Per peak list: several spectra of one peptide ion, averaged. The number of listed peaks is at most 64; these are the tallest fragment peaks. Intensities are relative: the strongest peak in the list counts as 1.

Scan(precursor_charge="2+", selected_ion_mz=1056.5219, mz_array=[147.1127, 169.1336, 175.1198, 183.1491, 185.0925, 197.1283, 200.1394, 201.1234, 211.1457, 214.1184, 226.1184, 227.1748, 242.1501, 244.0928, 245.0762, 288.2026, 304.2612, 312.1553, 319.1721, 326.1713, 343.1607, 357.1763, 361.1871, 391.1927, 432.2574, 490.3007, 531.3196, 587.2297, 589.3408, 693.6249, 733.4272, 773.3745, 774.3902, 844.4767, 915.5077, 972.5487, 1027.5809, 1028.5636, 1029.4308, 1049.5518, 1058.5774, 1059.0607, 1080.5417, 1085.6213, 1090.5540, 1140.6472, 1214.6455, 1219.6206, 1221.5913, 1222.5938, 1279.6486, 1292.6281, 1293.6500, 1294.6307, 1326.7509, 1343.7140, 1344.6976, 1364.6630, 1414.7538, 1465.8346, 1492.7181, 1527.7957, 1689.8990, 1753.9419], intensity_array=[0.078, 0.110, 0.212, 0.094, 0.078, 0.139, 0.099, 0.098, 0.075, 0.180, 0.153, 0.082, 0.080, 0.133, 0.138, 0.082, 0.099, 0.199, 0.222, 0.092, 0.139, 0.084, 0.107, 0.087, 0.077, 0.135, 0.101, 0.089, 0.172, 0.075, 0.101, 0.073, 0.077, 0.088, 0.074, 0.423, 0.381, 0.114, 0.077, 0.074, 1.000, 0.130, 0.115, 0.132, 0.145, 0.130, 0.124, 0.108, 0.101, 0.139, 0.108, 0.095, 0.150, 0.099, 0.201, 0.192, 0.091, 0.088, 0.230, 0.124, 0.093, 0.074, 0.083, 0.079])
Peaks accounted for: 175.1198 y1 | 214.1184 b2 | 343.1607 b3-H2O | 361.1871 b3 | 773.3745 y6 | 1090.5540 y9 | 1221.5913 y10 | 1222.5938 y10 13C | 1292.6281 y11 | 1293.6500 y11 13C
Assignment: VNFLM(+15.99)QAAMGFINIEQNR [good]
PTMs: oxidation on M5 | Chemical formula: C92H146N26O27S2 | Calculated monoisotopic mass: 2111.0292 Da | Matched intensity: 15% | Backbone bonds with an ion: 7 of 17 | Order not fixed by the main ion series: V1-N2, L4-A7, G10-I12, N13-N17

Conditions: The analysed material came from Escherichia coli. Note that fragmentation was by HCD.